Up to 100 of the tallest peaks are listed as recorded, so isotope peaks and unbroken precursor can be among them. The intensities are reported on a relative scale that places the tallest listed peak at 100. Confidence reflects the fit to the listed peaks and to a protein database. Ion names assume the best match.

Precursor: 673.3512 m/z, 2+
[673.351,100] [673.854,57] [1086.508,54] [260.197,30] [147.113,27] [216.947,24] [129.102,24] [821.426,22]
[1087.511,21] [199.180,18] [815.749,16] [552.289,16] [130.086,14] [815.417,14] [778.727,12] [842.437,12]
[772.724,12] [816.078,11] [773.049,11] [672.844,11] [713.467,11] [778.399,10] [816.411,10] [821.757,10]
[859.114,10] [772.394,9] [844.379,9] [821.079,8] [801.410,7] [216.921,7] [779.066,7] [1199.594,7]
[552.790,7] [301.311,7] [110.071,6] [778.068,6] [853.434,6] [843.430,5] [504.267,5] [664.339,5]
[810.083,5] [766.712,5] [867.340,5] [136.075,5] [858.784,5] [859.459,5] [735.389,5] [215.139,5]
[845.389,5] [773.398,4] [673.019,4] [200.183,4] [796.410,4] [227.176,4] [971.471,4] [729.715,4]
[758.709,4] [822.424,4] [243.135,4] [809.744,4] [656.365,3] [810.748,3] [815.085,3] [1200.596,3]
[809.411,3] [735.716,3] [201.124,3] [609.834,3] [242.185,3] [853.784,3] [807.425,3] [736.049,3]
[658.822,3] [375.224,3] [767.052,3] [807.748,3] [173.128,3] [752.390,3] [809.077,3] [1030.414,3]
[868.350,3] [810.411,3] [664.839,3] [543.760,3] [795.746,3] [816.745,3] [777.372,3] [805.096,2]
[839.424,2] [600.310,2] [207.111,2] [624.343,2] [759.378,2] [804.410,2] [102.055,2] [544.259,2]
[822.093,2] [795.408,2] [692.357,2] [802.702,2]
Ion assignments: 147.113: y1, 260.197: y2, 375.224: y3, 504.267: y4, 777.372: y7, 552.289: y10++, 243.135: b2, 656.365: b6, 842.437: b8, 971.471: b9, 1086.508: b10, 543.760: b10++, 1199.594: b11, 129.102: y1-H2O, 130.086: y1-NH3, 242.185: y2-H2O, 215.139: a2, 664.339: precursor-H2O++, 673.351: precursor++, 102.055: imm E, 544.259: b10++ 13C, 552.790: y10++ 13C, 664.839: precursor-H2O++ 13C, 673.854: precursor++ 13C, 1087.511: b10 13C, 1200.596: b11 13C
Interpretation: IEARVSADEDLK
Probability correct: 99%
Formula: C56H96N16O22
Mass error: -0.5 ppm
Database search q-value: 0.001
Source protein: Sorting nexin-6 (Snx6, Q6P8X1)
Residues the ladder does not order: I1-E2, A3-V5, A7-D8

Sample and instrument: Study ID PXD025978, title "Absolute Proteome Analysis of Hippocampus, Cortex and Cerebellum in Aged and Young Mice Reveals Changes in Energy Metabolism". organism=Mus musculus. The sample: strain: C57BL/10J; extract: SDS lysate, MED FASP LysC and trypsin digest. Protease: trypsin. MS/MS on Q Exactive HF, fragmentation by HCD.